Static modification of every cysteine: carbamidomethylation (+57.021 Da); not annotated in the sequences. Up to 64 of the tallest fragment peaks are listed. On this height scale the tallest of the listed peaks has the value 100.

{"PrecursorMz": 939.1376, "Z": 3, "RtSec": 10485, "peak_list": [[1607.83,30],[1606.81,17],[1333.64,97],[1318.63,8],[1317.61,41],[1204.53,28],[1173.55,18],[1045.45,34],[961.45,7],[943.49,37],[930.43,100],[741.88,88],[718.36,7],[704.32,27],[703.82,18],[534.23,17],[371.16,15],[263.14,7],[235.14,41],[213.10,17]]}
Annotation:
213.10	y(2) +GH
371.16	y(4) +SA
534.23	y(5) +Y
718.36	y(7) +AI
930.43	y(9) +PD
1045.45	y(10) +D
1173.55	y(11) +K
741.88	y(14)²⁺ +PVL
263.14	b(2) +VY
1333.64	b(11)
943.49	b(16)²⁺
235.14	a(2)
Proposed sequence: VYEDGQWKIVDPVLKDPDAIYSAGH - 0.90
Modifications: none
Molecular formula: C129H191N31O40
Calculated monoisotopic mass: 2814.3865 Da
Precursor error: +1.6 ppm
Backbone bonds with an ion: 9 of 24
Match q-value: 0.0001
Protein's organism: Pseudomonas putida

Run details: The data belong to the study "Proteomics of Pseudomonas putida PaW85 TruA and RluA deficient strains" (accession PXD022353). organism=Pseudomonas putida KT2440. The sample: strain: PaW85 (KT2440 isogenic); material: whole cells; genotype: wild type; medium: M9 glucose + casamino acids; time: mid-log phase. The enzyme used for digestion was trypsin. Spectrometer: LTQ Orbitrap XL.